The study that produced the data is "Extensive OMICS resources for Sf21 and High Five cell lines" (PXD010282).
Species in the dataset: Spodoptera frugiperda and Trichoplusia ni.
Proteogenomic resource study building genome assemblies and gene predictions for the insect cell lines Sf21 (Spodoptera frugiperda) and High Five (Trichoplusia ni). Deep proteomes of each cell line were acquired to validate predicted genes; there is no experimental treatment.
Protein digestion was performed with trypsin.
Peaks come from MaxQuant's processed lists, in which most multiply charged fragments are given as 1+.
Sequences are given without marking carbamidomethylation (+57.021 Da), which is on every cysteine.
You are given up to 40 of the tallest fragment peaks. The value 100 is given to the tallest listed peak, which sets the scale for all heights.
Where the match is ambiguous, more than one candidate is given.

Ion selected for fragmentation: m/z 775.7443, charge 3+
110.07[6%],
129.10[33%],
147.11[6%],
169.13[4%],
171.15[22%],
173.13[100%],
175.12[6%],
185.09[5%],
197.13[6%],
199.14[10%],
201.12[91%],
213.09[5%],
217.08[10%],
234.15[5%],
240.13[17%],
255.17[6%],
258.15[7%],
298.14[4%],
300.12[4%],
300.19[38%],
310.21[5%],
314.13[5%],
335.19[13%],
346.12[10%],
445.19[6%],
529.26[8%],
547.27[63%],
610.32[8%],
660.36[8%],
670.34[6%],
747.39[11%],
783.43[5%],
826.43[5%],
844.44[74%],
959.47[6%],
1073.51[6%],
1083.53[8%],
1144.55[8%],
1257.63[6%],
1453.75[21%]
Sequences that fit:
1. TVVVSEEKPVLANDPSLPDTSK (0.99)
Mods: none; Molecular formula: C101H169N25O37; Mass error: -0.0 ppm; Bond coverage: 14 of 21; Stretches of unproven order: T1-V2, V4-K8, P9-V10, P18-D19
Fragment matches:
129.10  y1-H2O
147.11  y1
169.13  int. PV-CO
171.15  int. VV-CO
173.13  a2
185.09  int. PS
197.13  int. PV
199.14  int. VV
201.12  b2
213.09  int. DP
217.08  int. SE
234.15  y2
240.13  int. EK-H2O
258.15  int. EK
300.12  int. DPS
300.19  b3
310.21  int. PVL
314.13  int. PDT
335.19  y3
346.12  int. SEE
445.19  int. VSEE
529.26  y5-H2O
547.27  y5
610.32  int. PVLAND
660.36  y6
670.34  y13-NH3++
747.39  y7
826.43  y8-H2O
844.44  y8
959.47  y9
1073.51  y10
1144.55  y11
1257.63  y12
1453.75  y14